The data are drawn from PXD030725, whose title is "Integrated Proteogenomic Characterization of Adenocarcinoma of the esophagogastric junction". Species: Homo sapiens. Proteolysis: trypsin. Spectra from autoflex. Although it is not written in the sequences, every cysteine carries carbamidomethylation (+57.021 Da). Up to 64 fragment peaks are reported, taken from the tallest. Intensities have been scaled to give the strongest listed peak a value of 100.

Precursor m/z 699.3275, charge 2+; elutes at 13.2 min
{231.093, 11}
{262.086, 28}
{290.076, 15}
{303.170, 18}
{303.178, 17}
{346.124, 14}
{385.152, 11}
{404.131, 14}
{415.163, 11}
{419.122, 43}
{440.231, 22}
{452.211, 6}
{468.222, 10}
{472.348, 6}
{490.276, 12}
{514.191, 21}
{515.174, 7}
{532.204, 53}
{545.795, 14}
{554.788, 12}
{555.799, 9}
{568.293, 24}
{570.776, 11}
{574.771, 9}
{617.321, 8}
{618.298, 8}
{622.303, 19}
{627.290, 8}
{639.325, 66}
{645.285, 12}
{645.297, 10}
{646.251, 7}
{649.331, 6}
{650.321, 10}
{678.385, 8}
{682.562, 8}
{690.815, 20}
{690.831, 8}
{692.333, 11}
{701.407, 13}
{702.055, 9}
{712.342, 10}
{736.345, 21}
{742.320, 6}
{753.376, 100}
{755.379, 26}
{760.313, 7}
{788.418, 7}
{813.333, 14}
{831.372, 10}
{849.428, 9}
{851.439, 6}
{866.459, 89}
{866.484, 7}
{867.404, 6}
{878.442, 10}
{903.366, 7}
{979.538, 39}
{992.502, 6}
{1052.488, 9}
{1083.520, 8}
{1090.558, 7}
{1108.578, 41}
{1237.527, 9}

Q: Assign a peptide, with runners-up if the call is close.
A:
#1 CEELLNAQHQR	secure

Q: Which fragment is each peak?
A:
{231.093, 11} [?]
{262.086, 28} [a2]
{290.076, 15} [b2]
{303.170, 18} [?]
{303.178, 17} [y2]
{346.124, 14} [?]
{385.152, 11} [?]
{404.131, 14} [?]
{415.163, 11} [?]
{419.122, 43} [b3]
{440.231, 22} [y3]
{452.211, 6} [?]
{468.222, 10} [?]
{472.348, 6} [?]
{490.276, 12} [y8^2]
{514.191, 21} [b4-18]
{515.174, 7} [?]
{532.204, 53} [b4]
{545.795, 14} [y9-18^2]
{554.788, 12} [y9^2]
{555.799, 9} [?]
{568.293, 24} [y4]
{570.776, 11} [?]
{574.771, 9} [?]
{617.321, 8} [?]
{618.298, 8} [?]
{622.303, 19} [y5-17]
{627.290, 8} [b5-18]
{639.325, 66} [y5]
{645.285, 12} [b5]
{645.297, 10} [?]
{646.251, 7} [?]
{649.331, 6} [?]
{650.321, 10} [?]
{678.385, 8} [?]
{682.562, 8} [?]
{690.815, 20} [precursor-17^2]
{690.831, 8} [?]
{692.333, 11} [?]
{701.407, 13} [?]
{702.055, 9} [?]
{712.342, 10} [?]
{736.345, 21} [y6-17]
{742.320, 6} [b6-17]
{753.376, 100} [y6]
{755.379, 26} [?]
{760.313, 7} [?]
{788.418, 7} [?]
{813.333, 14} [b7-17]
{831.372, 10} [?]
{849.428, 9} [y7-17]
{851.439, 6} [?]
{866.459, 89} [y7]
{866.484, 7} [?]
{867.404, 6} [?]
{878.442, 10} [?]
{903.366, 7} [?]
{979.538, 39} [y8]
{992.502, 6} [?]
{1052.488, 9} [?]
{1083.520, 8} [?]
{1090.558, 7} [y9-18]
{1108.578, 41} [y9]
{1237.527, 9} [?]

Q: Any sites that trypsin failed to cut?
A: Zero missed sites.

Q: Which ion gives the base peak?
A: m/z 753.376 = y6; the last 6 residues (NAQHQR), charge 1+.

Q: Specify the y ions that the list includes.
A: y2, y3, y4, y5, y6, y7, y8 and y9.

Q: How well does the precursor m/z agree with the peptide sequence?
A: -8.1 ppm, based on a calculated m/z of 699.3331.